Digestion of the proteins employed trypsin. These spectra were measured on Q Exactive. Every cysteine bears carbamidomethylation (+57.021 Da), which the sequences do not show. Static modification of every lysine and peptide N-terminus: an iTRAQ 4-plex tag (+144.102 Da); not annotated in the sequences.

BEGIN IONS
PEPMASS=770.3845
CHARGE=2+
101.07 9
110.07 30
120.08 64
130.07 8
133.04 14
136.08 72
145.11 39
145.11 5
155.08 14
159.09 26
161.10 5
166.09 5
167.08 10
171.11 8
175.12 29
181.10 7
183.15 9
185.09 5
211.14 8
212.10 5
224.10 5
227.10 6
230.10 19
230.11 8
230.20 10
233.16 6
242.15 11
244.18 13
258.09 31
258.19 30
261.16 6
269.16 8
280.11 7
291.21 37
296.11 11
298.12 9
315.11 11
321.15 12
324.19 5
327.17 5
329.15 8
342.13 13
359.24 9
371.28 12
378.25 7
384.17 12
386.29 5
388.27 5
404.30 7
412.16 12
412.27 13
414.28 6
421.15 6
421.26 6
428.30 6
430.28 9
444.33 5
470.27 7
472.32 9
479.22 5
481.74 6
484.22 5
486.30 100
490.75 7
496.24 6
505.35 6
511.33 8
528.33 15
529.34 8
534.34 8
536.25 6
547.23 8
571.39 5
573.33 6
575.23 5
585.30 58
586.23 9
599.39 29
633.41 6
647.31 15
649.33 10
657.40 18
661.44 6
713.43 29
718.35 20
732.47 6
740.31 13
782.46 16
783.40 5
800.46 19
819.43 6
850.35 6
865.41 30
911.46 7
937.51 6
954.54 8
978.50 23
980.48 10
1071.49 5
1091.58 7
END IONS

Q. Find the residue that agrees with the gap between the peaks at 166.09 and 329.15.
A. Peak-to-peak difference 163.06; matches tyrosine (Y), residue mass 163.06.

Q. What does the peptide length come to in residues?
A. Length: 12 residues.

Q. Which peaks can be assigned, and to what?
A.
immonium F 120.08
immonium C(cam) 133.04
immonium Y 136.08
tag ion 145.11
y1 166.09
a1 230.20
b1 258.19
int GPC 315.11
y2 329.15
b2 371.28
int PGPC 412.16
int PCY 421.15
b3 486.30
a4 571.39
int PGPCY 575.23
y4 586.23
b4 599.39
b5 713.43
y6 740.31
b6-H2O 782.46
b6 800.46
b8-NH3 937.51
b8 954.54

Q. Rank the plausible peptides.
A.
#1 IIDINSPGPCYF	0.99